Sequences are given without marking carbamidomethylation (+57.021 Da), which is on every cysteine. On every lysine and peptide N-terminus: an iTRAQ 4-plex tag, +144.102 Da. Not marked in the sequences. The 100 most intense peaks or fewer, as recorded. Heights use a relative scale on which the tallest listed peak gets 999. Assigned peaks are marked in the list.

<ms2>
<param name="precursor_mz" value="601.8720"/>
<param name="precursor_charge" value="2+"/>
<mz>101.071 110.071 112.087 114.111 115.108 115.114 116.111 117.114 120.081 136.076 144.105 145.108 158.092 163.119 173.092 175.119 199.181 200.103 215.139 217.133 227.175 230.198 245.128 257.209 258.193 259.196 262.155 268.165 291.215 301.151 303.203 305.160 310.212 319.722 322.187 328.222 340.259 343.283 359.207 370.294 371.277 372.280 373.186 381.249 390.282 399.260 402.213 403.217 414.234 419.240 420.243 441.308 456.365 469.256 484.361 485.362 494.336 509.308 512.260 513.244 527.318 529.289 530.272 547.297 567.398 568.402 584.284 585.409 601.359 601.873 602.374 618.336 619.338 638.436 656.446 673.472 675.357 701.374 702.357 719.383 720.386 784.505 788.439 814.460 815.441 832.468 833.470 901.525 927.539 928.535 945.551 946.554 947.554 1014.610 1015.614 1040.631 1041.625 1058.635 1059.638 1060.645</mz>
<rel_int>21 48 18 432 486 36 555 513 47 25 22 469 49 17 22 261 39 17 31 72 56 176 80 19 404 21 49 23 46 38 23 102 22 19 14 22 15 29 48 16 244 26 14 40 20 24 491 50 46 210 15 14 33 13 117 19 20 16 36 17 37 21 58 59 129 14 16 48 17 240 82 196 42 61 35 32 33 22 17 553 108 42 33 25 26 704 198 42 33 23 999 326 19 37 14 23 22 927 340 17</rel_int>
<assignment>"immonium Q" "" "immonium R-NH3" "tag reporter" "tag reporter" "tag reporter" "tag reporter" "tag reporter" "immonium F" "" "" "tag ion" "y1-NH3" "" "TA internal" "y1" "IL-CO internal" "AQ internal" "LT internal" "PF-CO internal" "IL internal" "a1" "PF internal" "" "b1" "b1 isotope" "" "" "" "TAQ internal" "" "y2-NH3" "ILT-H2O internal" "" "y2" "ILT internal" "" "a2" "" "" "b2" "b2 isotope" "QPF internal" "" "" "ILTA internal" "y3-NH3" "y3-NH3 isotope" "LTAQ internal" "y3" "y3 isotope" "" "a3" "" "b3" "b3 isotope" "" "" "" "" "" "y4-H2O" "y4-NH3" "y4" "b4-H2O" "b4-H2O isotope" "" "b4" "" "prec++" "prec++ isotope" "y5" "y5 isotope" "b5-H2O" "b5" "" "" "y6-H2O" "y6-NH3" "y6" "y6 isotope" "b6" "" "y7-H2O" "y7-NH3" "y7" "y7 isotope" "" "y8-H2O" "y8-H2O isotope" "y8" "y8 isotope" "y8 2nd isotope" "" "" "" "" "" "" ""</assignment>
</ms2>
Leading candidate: IILTAQPFR, probability 0.99
Modifications: only the fixed ones | Molecular formula: C54[13C]3H95N14[15N]O13 | Monoisotopic mass: 1201.7305 Da | Precursor error: -0.9 ppm | Backbone bonds with an ion: 8 of 8 | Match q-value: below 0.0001 | Protein's organism: Mus musculus | Neutral mass: 1201.729 Da | Order taken from the database: none

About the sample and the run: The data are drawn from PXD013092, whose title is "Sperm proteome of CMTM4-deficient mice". Material from Mus musculus was analysed. Digestion was done with trypsin. Recorded on Q Exactive.